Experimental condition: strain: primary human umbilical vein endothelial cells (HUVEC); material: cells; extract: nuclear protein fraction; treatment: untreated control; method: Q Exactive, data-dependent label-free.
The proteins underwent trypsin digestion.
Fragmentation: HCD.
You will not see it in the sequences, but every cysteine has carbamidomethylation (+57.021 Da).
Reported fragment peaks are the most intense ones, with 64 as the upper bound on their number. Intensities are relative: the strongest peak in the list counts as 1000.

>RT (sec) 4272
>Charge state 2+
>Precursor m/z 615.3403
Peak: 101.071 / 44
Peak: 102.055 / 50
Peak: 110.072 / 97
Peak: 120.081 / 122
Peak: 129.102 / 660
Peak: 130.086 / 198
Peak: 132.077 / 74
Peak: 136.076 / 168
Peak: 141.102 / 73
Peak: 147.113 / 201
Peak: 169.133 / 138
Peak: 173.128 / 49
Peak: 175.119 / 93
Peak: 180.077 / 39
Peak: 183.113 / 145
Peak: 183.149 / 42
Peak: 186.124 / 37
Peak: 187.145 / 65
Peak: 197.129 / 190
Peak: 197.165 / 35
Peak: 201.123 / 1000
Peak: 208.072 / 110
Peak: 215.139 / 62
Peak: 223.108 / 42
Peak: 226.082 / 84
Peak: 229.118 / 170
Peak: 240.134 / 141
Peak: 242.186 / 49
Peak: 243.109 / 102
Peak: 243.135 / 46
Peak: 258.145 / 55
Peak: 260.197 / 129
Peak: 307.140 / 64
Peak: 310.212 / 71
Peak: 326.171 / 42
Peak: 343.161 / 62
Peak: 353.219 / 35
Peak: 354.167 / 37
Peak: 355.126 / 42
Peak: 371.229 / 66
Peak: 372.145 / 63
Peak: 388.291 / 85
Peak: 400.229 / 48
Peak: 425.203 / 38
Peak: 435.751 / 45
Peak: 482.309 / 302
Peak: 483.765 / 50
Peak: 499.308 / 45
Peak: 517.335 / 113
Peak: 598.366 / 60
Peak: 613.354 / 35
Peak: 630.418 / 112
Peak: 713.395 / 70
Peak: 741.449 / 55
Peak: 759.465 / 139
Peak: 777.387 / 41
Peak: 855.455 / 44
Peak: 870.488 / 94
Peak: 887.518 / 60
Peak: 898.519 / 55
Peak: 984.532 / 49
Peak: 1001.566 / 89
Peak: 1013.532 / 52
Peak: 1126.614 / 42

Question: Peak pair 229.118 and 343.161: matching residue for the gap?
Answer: Gap 114.043: asparagine (N), residue mass 114.043.

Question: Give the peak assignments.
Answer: y(1) 147.113, y(2) 260.197, y(3) 388.291, y(4) 517.335, y(5) 630.418, y(6) 759.465, y(7) 887.518, y(8) 1001.566, b(2) 229.118, b(3) 343.161, y(1)-H2O 129.102, y(1)-NH3 130.086, y(2)-H2O 242.186, y(6)-H2O 741.449, y(6)-H2O(2+) 371.229, y(7)-NH3 870.488, y(7)-NH3(2+) 435.751, y(8)-NH3 984.532, a(2) 201.123, immonium Q 101.071, immonium E 102.055

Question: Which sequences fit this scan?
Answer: {"DLNQEIEKLK": "99%"}

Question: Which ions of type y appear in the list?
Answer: y1, y2, y3, y4, y5, y6, y7 and y8.

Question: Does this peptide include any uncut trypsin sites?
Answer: Missed sites: 1, after K8.

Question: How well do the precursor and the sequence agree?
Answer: -0.2 ppm, based on a calculated m/z of 615.3404.